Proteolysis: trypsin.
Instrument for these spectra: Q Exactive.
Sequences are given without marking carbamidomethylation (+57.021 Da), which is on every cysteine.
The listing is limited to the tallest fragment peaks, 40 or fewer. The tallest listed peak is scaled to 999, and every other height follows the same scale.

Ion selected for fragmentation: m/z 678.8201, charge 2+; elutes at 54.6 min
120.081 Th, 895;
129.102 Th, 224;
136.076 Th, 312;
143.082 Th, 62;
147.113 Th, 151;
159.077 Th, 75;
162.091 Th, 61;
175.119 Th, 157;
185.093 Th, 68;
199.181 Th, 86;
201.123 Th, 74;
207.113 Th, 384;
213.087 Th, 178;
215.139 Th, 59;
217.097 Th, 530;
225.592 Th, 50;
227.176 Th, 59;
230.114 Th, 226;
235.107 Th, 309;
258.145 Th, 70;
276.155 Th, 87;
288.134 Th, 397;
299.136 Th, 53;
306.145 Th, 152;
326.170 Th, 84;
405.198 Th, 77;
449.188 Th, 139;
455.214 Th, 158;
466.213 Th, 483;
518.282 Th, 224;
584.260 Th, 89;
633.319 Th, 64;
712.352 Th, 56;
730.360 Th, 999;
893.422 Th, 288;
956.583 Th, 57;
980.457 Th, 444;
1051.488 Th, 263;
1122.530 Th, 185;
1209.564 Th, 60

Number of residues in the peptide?
Its length is 12 residues.

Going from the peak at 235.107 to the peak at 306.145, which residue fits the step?
With a residue mass of 71.037, alanine (A) matches the gap of 71.038.

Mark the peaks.
120.081 (immonium F), 129.102 (y1-H2O), 136.076 (immonium Y), 143.082 (AA internal), 147.113 (y1), 159.077 (SA internal), 185.093 (PD-CO internal), 207.113 (a2), 213.087 (PD internal), 217.097 (b2-H2O), 230.114 (SAA internal), 235.107 (b2), 258.145 (y2-H2O), 276.155 (y2), 288.134 (b3-H2O), 306.145 (b3), 326.170 (PDL internal), 405.198 (y3), 455.214 (PDLE internal), 518.282 (y4), 584.260 (PDLEE internal), 712.352 (y6-H2O), 730.360 (y6), 893.422 (y7), 980.457 (y8), 1051.488 (y9), 1122.530 (y10), 1209.564 (y11)

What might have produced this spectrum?
#1 FSAASYPDLEEK	99%

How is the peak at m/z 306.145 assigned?
The annotation at m/z 306.145 is b3, which stands for the first 3 residues (FSA), charge 1+.

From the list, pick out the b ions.
b2 and b3.

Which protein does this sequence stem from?
ACT domain-containing protein (A0A3Q7IQE6), residues 235 to 246.

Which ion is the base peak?
Peak at m/z 730.360, assigned y6: the last 6 residues (PDLEEK), charge 1+.